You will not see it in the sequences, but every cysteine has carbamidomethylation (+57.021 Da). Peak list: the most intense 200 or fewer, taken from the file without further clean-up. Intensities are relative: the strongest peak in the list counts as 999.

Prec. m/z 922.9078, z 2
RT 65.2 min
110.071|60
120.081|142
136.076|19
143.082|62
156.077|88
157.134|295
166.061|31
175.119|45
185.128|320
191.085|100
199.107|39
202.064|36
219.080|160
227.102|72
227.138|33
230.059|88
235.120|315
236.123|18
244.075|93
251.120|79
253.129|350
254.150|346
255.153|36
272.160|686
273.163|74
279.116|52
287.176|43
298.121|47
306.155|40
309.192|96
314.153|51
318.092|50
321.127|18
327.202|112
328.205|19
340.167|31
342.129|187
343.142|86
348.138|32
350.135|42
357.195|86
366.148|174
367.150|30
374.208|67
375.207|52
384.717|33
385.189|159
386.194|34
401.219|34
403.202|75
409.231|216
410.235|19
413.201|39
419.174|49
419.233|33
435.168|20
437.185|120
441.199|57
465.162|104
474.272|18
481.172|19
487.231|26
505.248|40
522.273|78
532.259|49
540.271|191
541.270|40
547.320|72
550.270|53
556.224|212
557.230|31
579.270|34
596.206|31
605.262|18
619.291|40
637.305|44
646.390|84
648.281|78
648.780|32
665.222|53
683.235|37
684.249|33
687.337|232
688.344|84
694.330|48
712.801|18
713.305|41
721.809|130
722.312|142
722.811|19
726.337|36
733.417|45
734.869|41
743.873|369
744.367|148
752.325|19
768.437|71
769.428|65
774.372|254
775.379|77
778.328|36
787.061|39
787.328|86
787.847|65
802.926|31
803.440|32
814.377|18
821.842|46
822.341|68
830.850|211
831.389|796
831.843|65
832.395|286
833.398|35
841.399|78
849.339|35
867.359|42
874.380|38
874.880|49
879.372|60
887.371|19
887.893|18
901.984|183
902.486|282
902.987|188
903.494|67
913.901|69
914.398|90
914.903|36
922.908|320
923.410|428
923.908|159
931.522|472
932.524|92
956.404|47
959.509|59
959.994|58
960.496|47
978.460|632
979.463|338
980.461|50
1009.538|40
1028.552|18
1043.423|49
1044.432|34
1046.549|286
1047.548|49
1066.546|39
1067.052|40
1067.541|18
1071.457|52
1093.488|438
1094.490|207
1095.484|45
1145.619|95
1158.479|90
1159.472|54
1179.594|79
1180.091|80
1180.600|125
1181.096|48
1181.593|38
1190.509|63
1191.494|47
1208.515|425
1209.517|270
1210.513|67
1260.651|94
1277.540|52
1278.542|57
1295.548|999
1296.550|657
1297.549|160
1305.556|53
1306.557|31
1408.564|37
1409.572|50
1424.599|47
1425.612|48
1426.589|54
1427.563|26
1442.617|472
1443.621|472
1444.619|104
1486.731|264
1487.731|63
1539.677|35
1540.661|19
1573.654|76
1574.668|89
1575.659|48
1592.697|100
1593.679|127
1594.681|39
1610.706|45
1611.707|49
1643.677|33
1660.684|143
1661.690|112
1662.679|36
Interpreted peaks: 156.077 is y1; 253.129 is y2; 409.231 is y3; 540.271 is y4; 687.337 is y5; 774.372 is y6; 831.389 is y7; 978.460 is y8; 1093.488 is y9; 1208.515 is y10; 1295.548 is y11; 648.281 is y11(2+); 1442.617 is y12; 721.809 is y12(2+); 1573.654 is y13; 787.328 is y13(2+); 1660.684 is y14; 830.850 is y14(2+); 185.128 is b2; 272.160 is b3; 403.202 is b4; 550.270 is b5; 637.305 is b6; 752.325 is b7; 867.359 is b8; 1158.479 is b11; 1305.556 is b12; 1592.697 is b14; 235.120 is y2-H2O; 1190.509 is y10-H2O; 1191.494 is y10-NH3; 1277.540 is y11-H2O; 1424.599 is y12-H2O; 712.801 is y12-H2O(2+); 713.305 is y12-NH3(2+); 778.328 is y13-H2O(2+); 821.842 is y14-H2O(2+); 822.341 is y14-NH3(2+); 254.150 is b3-H2O; 385.189 is b4-H2O; 532.259 is b5-H2O; 619.291 is b6-H2O; 849.339 is b8-H2O; 1574.668 is b14-H2O; 787.847 is b14-H2O(2+); 157.134 is a2; 375.207 is a4; 522.273 is a5; 913.901 is precursor-H2O(2+); 914.398 is precursor-NH3(2+); 922.908 is precursor(2+); 191.085 is int SM-CO; 219.080 is int SM; 251.120 is int MF-CO; 279.116 is int MF; 318.092 is int SDD; 348.138 is int SMF-H2O; 350.135 is int FSD; 366.148 is int SMF; 465.162 is int FSDD; 481.172 is int MFSD; 110.071 is immonium H; 120.081 is immonium F; 236.123 is y2-H2O+i; 255.153 is b3-H2O+i; 273.163 is b3+i; 367.150 is int SMF+i; 386.194 is b4-H2O+i; 410.235 is y3+i; 541.270 is y4+i; 648.780 is y11(2+)+i; 688.344 is y5+i; 722.312 is y12(2+)+i; 722.811 is y12(2+)+2i; 775.379 is y6+i; 832.395 is y7+i; 833.398 is y7+2i; 914.903 is precursor-NH3(2+)+i; 923.410 is precursor(2+)+i; 923.908 is precursor(2+)+2i; 979.463 is y8+i; 980.461 is y8+2i; 1094.490 is y9+i; 1095.484 is y9+2i; 1159.472 is b11+i; 1209.517 is y10+i; 1210.513 is y10+2i; 1278.542 is y11-H2O+i; 1296.550 is y11+i; 1297.549 is y11+2i; 1306.557 is b12+i; 1425.612 is y12-H2O+i; 1443.621 is y12+i; 1444.619 is y12+2i; 1575.659 is b14-H2O+i; 1661.690 is y14+i
Top candidate: ALSMFSDDFGSFMRPH
Match confidence: high
Formula: C82H117N21O24S2
Mass error: -0.6 ppm
Bonds covered: 14 of 15
Protein match: Heat shock protein beta-7 (HSPB7, Q9UBY9)
Residues: 44-59
Organism: Homo sapiens
Neutral mass: 1843.801 Da
Order taken from the database: A1-L2

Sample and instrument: The sample originates from Homo sapiens. Fragmentation type: HCD.